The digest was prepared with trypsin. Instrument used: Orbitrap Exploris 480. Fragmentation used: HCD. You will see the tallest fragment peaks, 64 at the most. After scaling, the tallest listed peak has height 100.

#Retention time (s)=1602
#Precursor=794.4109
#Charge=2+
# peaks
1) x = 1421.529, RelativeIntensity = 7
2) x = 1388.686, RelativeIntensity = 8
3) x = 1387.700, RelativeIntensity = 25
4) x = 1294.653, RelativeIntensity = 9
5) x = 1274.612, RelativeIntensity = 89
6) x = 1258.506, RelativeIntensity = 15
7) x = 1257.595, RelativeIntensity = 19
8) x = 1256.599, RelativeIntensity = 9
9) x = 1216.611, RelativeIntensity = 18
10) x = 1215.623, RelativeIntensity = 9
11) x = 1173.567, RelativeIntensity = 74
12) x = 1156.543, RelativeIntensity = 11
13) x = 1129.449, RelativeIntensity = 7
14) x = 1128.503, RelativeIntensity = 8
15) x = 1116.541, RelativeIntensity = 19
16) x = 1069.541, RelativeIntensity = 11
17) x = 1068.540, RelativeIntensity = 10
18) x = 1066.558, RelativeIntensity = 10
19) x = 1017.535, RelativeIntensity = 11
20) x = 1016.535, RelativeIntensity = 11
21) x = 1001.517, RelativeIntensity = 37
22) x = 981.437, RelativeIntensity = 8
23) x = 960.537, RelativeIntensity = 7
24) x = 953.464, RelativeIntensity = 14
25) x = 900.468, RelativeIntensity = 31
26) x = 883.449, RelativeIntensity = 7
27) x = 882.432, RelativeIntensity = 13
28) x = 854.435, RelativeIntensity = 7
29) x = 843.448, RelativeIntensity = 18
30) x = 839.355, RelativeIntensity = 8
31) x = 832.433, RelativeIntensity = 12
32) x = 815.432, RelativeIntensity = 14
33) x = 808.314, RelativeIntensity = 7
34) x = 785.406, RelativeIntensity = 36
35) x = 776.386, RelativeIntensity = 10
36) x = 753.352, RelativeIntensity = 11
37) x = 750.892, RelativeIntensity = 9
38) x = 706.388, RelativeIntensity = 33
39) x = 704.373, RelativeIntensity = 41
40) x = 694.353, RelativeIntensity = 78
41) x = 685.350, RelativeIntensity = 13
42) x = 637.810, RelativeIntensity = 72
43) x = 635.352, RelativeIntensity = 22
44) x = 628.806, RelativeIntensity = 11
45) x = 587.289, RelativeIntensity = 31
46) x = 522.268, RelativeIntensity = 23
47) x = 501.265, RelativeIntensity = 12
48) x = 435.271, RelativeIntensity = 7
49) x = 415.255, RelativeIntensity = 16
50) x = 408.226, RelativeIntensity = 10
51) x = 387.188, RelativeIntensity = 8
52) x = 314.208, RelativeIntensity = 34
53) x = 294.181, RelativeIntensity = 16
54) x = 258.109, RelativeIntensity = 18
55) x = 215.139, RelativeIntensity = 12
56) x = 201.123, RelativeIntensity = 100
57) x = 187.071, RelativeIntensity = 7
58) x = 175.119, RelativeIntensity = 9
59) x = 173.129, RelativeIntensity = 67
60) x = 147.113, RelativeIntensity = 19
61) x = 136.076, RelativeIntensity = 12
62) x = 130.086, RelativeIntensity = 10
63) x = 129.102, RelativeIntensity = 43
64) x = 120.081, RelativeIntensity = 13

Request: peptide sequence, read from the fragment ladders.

A neutral mass of 1586.807 Da follows from the precursor at m/z 794.4109 with charge 2+.

y series, reading in from the C-terminus, initial value water plus a proton (19.018):
y1 147.113: +128.095 = K
y2 294.181: +147.068 = F
y3 408.226: +114.045 = N
y4 522.268: +114.042 = N
y5 635.352: +113.084 = L/I
y6 706.388: +71.036 = A
y7 843.448: +137.060 = H
y8 900.468: +57.020 = G
y9 1001.517: +101.049 = T
y10 1116.541: +115.024 = D
y11 1173.567: +57.026 = G
y12 1274.612: +101.045 = T
y13 1387.700: +113.088 = L/I
Subtract the last y ion from the whole peptide (MH+): 200.11 = a gap that may be L/I + S, or T + V (this step gives no order)

With a proton (1.007) as the starting point, the b ladder from the N-terminus reads:
b2 201.123: +200.116 = a gap that may be L/I + S, or T + V (this step gives no order)
b3 314.208: +113.085 = L/I
b4 415.255: +101.047 = T
b ion 882.432: +467.177 = a stretch that the mass alone does not identify
b ion 953.464: +71.032 = A
b ion 1066.558: +113.094 = L/I

That gives (200.116 Da)LTGDTGHALNNFK; these steps do not settle the rest. Any L could be I.

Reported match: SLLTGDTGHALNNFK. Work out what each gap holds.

SL accounts for the 200.116 gap (calc. 200.116).
Its calculated mass is 1586.805 Da, and the precursor gives 1586.807.

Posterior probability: 99%
Annotated peaks:
120.081 immonium F
129.102 y1-18
130.086 y1-17
147.113 y1
173.129 a2
201.123 b2
215.139 int(LT)
294.181 y2
314.208 b3
387.188 int(LTGD)
408.226 y3
415.255 b4
501.265 y9^2
522.268 y4
587.289 y11^2
628.806 y12-18^2
635.352 y5
637.810 y12^2
685.350 y13-18^2
694.353 y13^2
706.388 y6
750.892 y14^2
785.406 precursor-18^2
843.448 y7
854.435 a9
882.432 b9
883.449 y8-17
900.468 y8
953.464 b10
1001.517 y9
1066.558 b11
1116.541 y10
1156.543 y11-17
1173.567 y11
1256.599 y12-18
1257.595 y12-17
1274.612 y12
1387.700 y13